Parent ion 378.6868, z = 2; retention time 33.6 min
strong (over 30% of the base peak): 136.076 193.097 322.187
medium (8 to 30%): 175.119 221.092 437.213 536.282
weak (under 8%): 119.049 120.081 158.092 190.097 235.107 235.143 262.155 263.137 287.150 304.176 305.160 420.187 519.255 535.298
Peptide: GYVN[Deamidated]FR (confidence 98%)
Modifications: deamidation on N4; Elemental formula: C35H49N9O10; Theoretical neutral mass: 755.3602 Da; Error: -1.6 ppm; Matched intensity: 96%; Bonds covered: 4 of 5; Residues the ladder does not order: G1-Y2
Assignments: y2 = 322.19, a2 = 193.10, imm Y = 136.08, y4 = 536.28, y3 = 437.21, b2 = 221.09, y1 = 175.12, y2-NH3 = 305.16, y1-NH3 = 158.09, imm F = 120.08, internal-YV-CO = 235.14, y3-NH3 = 420.19, y4-NH3 = 519.26, y2-H2O = 304.18, internal-YV = 263.14

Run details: The biological material was derived from Homo sapiens. Proteins were cut into peptides with trypsin. Ions fragmented via HCD.